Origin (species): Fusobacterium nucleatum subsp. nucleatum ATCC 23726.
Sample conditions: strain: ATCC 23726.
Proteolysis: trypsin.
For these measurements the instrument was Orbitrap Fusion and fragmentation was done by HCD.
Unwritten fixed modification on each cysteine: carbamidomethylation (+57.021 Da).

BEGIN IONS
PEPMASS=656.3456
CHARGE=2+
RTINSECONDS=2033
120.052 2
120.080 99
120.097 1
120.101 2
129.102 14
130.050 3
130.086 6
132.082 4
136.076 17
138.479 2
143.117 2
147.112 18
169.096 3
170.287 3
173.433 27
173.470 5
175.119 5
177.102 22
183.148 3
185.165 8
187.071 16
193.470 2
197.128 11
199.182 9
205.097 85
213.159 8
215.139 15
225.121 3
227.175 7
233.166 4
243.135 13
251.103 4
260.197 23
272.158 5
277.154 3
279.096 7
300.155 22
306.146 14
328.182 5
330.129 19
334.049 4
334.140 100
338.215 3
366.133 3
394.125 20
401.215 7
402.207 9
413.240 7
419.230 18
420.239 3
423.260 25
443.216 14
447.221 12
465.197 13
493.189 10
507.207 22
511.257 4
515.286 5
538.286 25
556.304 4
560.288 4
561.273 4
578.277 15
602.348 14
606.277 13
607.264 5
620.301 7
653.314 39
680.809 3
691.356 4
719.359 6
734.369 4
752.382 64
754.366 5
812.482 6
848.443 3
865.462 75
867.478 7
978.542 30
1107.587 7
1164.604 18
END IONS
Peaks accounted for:
147.112: y(1)
260.197: y(2)
423.260: y(3)
538.286: y(4)
653.314: y(5)
752.382: y(6)
865.462: y(7)
978.542: y(8)
1107.587: y(9)
1164.604: y(10)
205.097: b(2)
334.140: b(3)
447.221: b(4)
129.102: y(1)-18
130.086: y(1)-17
734.369: y(6)-18
848.443: y(7)-17
177.102: a(2)
306.146: a(3)
419.230: a(4)
185.165: internal-LV-28
187.071: internal-GE
199.182: internal-IL-28
213.159: internal-LV
215.139: internal-EI-28
225.121: internal-EI-18
227.175: internal-IL
243.135: internal-EI
251.103: internal-DY-28
277.154: internal-YL
279.096: internal-DY
300.155: internal-GEI
330.129: internal-VDD
394.125: internal-DDY
413.240: internal-GEIL
443.216: internal-LVDD
493.189: internal-VDDY
507.207: internal-DDYL
120.080: imm F
136.076: imm Y
Candidate: FGEILVDDYLK (99%)
PTMs: none | Theoretical neutral mass: 1310.6758 Da | Mass error: +0.6 ppm | Explained intensity: 80% | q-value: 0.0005 | From protein: Pyridine nucleotide-disulfide oxidoreductase (HMPREF0397_1349, D5RDR4) | Position in protein: 292-302 | Organism: Fusobacterium nucleatum | Measured neutral mass: 1310.677 Da | Order not shown by the fragments: none